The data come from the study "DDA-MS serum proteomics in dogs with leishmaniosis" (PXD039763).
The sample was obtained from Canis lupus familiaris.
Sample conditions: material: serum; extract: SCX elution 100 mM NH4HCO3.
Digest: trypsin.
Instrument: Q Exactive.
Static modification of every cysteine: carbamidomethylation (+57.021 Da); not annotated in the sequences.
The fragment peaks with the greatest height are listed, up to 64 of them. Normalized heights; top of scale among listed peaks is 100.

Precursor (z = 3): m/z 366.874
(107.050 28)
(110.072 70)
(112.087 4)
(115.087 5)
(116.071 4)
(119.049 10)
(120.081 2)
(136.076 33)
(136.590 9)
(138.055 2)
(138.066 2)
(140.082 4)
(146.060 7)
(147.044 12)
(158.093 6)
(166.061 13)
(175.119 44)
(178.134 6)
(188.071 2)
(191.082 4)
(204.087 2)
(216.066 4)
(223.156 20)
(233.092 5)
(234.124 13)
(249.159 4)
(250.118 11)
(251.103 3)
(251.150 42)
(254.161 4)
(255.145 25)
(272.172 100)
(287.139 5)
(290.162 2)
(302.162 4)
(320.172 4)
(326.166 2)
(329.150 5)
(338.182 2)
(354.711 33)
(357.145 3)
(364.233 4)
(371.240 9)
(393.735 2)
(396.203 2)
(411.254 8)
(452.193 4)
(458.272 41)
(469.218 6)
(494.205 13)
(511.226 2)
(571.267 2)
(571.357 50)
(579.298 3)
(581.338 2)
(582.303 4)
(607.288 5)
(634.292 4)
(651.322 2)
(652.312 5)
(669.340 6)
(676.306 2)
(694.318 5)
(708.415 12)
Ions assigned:
175.12  y1 +R
272.17  y2 +P
136.59  y2 2+
371.24  y3 +V
458.27  y4 +S
571.36  y5 +L
708.42  y6 +H
354.71  y6 2+
411.25  y7 2+ +L
158.09  y1-NH3
254.16  y2-H2O
255.15  y2-NH3
511.23  b4-NH3
250.12  a2
223.16  int(LH-CO)
251.15  int(LH)
320.17  int(HLS-H2O)
338.18  int(HLS)
364.23  int(LHL)
110.07  H immonium
112.09  R-NH3 immonium
136.08  Y immonium
Suggested sequence: NYLHLSVPR
Probability: 99%
Modifications: none | Bonds covered: 7 of 8 | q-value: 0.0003 | Measured neutral mass: 1097.600 Da | Residues whose order the peaks leave open: N1-Y2